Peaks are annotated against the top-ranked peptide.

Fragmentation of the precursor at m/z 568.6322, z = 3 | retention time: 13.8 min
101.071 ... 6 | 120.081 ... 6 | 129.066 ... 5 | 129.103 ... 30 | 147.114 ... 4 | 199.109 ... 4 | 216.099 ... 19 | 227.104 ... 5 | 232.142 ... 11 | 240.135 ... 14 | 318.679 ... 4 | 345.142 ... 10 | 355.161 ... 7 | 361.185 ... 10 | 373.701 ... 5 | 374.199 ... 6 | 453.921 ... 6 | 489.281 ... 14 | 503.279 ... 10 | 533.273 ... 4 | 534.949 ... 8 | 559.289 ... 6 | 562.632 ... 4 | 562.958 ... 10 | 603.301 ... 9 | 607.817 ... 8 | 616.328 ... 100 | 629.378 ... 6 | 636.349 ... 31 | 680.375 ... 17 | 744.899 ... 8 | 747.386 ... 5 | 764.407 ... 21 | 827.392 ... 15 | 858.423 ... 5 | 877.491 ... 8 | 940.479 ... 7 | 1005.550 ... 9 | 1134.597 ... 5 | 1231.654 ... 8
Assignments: y2 (232.142), y3 (361.185), y4 (489.281), y5 (636.349), y5²⁺ (318.679), y6 (764.407), y7 (877.491), y9 (1005.550), y9²⁺ (503.279), y10 (1134.597), y11 (1231.654), y11²⁺ (616.328), y12²⁺ (680.375), y12³⁺ (453.921), y13²⁺ (744.899), y14³⁺ (534.949), b2 (216.099), b3 (345.142), b8 (827.392), b9 (940.479), y6-NH3 (747.386), y6-H2O²⁺ (373.701), y6-NH3²⁺ (374.199), y10-NH3²⁺ (559.289), y11-NH3²⁺ (607.817), prec-H2O³⁺ (562.632), prec-NH3³⁺ (562.958), internal-GA (129.066), internal-PE-CO (199.109), internal-PE (227.104), internal-PEGA (355.161), internal-QFKE (533.273), imm. Q (101.071), imm. F (120.081)
Peptide call: TNEKPEGALQFKEGR
Match confidence: 99%
Next best: none in contention
Modified residues: none
Formula: C73H118N22O25
Error: +6.4 ppm
Explained intensity: 86%
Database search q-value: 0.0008
Precursor neutral mass: 1702.875 Da
Residues whose order the peaks leave open: G7-A8, G14-R15

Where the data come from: Taxon: Desulfofundulus sp. TPOSR. Enzyme: trypsin. Data were collected with HCD fragmentation on Orbitrap Exploris 480.